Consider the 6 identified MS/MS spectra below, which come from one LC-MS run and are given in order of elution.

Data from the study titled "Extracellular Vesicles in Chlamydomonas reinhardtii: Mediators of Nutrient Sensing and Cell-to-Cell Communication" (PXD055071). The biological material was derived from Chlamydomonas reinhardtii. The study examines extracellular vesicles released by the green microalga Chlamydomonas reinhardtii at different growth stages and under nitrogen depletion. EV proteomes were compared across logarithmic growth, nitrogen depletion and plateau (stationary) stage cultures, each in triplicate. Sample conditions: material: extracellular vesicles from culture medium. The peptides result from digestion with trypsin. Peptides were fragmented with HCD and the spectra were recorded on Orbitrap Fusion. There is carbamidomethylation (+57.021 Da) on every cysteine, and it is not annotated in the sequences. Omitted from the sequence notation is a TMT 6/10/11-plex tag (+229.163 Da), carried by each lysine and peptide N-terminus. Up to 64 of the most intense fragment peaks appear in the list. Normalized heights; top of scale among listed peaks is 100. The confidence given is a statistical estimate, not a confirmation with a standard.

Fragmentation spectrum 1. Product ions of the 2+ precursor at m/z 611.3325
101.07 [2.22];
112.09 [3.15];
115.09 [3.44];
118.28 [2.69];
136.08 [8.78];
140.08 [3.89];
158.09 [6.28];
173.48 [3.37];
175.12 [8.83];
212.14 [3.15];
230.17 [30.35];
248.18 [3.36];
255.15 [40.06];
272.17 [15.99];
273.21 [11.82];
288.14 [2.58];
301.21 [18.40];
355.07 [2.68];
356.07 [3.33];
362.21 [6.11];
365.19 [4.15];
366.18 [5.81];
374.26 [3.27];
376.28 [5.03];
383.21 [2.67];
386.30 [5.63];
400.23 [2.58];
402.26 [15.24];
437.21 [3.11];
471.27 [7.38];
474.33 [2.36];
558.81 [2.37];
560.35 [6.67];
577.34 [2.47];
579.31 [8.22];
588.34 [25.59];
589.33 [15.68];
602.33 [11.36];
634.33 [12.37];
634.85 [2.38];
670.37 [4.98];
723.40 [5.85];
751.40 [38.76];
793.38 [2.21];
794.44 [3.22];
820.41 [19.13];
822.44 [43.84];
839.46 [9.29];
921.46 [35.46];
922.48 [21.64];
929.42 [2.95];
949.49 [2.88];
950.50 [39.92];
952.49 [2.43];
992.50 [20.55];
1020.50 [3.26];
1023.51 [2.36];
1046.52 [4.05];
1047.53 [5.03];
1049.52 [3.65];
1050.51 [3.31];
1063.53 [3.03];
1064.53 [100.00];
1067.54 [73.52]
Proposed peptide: ATWYAQPR - almost certain, 99%
Peak annotations:
822.44 → b5
255.15 → y2-NH3
950.50 → b6
751.40 → b4
921.46 → y7
230.17 → tag ion
588.34 → b3
820.41 → y6
301.21 → b1
272.17 → y2
402.26 → b2
634.33 → y5
273.21 → a1
602.33 → p-H2O++
175.12 → y1
136.08 → immonium Y
471.27 → y4
560.35 → a3
158.09 → y1-NH3
723.40 → a4
374.26 → a2
112.09 → immonium R-NH3
383.21 → y3-NH3
288.14 → int. TW
400.23 → y3
101.07 → immonium Q

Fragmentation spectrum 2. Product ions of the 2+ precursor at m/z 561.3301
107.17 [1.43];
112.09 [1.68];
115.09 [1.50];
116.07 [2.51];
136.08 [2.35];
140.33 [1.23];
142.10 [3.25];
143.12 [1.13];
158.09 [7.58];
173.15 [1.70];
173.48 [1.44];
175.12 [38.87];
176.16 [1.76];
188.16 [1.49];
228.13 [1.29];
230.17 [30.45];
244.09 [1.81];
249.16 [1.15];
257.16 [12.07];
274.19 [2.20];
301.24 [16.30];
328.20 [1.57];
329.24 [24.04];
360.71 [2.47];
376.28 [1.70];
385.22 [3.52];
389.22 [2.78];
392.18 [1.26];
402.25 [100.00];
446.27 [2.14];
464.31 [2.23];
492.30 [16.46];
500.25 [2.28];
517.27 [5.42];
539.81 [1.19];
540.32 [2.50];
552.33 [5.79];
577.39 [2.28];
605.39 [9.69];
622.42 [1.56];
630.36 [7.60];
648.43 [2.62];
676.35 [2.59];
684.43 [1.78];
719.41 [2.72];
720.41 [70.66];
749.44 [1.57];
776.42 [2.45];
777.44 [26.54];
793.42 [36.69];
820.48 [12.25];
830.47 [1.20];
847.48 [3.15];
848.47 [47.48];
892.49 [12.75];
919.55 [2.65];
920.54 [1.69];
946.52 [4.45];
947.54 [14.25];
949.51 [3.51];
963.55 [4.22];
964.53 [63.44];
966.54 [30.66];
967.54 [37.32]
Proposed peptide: VYIDGAVR - almost certain, 99%
Peak annotations:
402.25 → y4
720.41 → b4
848.47 → b6
175.12 → y1
793.42 → y7
230.17 → tag ion
777.44 → b5
329.24 → b1
492.30 → b2
301.24 → a1
947.54 → b7
820.48 → a6
257.16 → y2-NH3
605.39 → b3
630.36 → y6
158.09 → y1-NH3
552.33 → p-H2O++
517.27 → y5
385.22 → y4-NH3
919.55 → a7
136.08 → immonium Y
500.25 → y5-NH3
577.39 → a3
464.31 → a2
274.19 → y2
244.09 → int. DGA
112.09 → immonium R-NH3
328.20 → y3-NH3
749.44 → a5
228.13 → int. GAV
392.18 → int. YID
830.47 → b6-H2O

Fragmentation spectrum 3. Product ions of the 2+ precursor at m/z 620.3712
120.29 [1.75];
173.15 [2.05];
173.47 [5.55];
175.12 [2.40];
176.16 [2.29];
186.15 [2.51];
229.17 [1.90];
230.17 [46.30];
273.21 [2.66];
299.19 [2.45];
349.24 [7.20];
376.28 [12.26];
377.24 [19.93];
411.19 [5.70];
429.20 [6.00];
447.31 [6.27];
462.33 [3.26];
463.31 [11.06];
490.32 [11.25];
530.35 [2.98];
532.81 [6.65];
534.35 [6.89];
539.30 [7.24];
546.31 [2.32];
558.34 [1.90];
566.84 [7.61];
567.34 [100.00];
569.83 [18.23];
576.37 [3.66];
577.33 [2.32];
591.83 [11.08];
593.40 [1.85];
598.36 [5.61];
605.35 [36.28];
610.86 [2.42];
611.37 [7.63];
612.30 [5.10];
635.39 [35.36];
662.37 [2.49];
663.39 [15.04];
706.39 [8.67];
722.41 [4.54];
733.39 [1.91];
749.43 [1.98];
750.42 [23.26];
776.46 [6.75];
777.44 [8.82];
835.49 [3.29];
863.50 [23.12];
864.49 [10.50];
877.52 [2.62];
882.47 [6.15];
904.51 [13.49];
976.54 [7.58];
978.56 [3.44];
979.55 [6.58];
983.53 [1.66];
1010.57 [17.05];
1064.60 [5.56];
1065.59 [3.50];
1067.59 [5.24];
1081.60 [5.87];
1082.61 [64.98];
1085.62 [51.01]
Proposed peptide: FIDTASK - almost certain, 99%
Peak annotations:
230.17 → tag ion
605.35 → b3
635.39 → y4
750.42 → y5
863.50 → y6
377.24 → b1
376.28 → y1
490.32 → b2
463.31 → y2
777.44 → b5
611.37 → p-H2O++
349.24 → a1
534.35 → y3
462.33 → a2
733.39 → y5-NH3

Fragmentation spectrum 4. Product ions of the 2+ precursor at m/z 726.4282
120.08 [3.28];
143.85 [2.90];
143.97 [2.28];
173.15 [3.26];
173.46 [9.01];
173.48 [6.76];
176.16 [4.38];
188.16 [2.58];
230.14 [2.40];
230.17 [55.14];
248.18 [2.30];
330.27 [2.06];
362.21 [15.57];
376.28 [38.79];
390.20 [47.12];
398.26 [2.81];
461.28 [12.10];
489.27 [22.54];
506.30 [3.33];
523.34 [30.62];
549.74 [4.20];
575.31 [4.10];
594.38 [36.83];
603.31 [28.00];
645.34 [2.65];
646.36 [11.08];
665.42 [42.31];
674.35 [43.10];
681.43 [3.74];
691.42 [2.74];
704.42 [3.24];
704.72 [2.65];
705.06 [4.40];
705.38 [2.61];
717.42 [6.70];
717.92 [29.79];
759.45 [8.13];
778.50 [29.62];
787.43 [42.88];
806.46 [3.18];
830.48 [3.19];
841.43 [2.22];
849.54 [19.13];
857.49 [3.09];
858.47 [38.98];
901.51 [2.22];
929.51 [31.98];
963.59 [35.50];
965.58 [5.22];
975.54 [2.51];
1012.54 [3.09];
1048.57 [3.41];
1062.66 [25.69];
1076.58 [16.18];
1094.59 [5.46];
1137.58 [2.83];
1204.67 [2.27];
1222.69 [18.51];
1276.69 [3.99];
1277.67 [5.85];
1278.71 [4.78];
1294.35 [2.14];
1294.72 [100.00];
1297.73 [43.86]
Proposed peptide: CVNALAAFK - almost certain, 99%
Peak annotations:
230.17 → tag ion
390.20 → b1
674.35 → b4
787.43 → b5
665.42 → y4
858.47 → b6
376.28 → y1
594.38 → y3
963.59 → y7
929.51 → b7
523.34 → y2
717.92 → p-NH3++
778.50 → y5
603.31 → b3
1062.66 → y8
489.27 → b2
849.54 → y6
1076.58 → b8
362.21 → a1
461.28 → a2
646.36 → a4
717.42 → p-H2O++
575.31 → a3
120.08 → immonium F
830.48 → a6
901.51 → a7

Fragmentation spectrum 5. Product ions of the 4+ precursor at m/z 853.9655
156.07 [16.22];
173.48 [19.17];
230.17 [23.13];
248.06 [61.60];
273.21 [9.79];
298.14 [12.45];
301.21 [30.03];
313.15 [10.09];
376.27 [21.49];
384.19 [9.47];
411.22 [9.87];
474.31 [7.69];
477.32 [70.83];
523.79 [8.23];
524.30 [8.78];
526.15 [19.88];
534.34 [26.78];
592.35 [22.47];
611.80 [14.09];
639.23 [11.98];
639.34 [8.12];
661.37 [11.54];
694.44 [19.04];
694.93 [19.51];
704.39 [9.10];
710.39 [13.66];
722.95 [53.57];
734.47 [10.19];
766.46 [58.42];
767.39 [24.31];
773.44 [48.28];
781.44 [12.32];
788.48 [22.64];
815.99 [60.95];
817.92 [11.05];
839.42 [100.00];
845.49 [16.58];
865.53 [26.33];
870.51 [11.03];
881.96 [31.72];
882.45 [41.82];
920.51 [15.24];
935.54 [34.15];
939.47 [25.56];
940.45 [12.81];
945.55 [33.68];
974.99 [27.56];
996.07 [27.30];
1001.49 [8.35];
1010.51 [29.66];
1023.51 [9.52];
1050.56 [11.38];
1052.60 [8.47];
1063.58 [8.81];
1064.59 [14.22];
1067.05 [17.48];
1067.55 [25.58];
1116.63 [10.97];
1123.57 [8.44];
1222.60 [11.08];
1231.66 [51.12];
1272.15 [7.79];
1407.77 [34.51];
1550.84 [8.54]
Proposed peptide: DFFAEPSQASLTCVVSGPVTIKDEK - almost certain, 99%
Peak annotations:
839.42 → b5
815.99 → y11++
766.46 → y10++
722.95 → y9++
945.55 → y13++
996.07 → y14++
865.53 → y12++
230.17 → tag ion
376.27 → y1
694.93 → y8++ isotope
694.44 → y8++
298.14 → int. AEP
1222.60 → b9
313.15 → int. PSQ
1023.51 → b7
384.19 → int. PSQA
1052.60 → y15++
639.34 → b3

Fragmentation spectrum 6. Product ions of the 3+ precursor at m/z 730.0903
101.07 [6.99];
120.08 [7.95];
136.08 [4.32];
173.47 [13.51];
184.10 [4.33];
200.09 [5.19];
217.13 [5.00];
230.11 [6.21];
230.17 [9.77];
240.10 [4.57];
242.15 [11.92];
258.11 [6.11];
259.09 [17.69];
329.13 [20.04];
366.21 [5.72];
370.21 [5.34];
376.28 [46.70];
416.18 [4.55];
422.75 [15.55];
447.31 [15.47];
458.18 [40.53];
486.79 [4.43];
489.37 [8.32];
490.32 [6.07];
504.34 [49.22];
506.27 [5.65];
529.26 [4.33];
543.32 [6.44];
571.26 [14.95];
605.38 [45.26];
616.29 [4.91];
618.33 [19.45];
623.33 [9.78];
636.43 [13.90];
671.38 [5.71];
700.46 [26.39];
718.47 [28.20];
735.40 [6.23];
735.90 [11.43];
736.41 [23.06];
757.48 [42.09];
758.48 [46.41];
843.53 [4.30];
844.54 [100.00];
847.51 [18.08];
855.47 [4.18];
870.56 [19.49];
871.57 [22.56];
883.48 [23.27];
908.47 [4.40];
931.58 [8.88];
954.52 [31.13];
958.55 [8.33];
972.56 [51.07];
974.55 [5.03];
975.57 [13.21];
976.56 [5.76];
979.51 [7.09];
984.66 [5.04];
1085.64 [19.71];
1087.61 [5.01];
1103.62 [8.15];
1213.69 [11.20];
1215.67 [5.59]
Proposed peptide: SATELIQLQQELTGAK - almost certain, 99%
Peak annotations:
972.56 → b7
504.34 → y3
376.28 → y1
605.38 → y4
718.47 → y5
700.46 → y5-H2O
1085.64 → b8
618.33 → b4
847.51 → y6
447.31 → y2
975.57 → y7
1213.69 → b9
230.17 → tag ion
958.55 → y7-NH3
1103.62 → y8
101.07 → immonium Q
543.32 → y8-H2O++
230.11 → int. TGA
370.21 → int. QLQ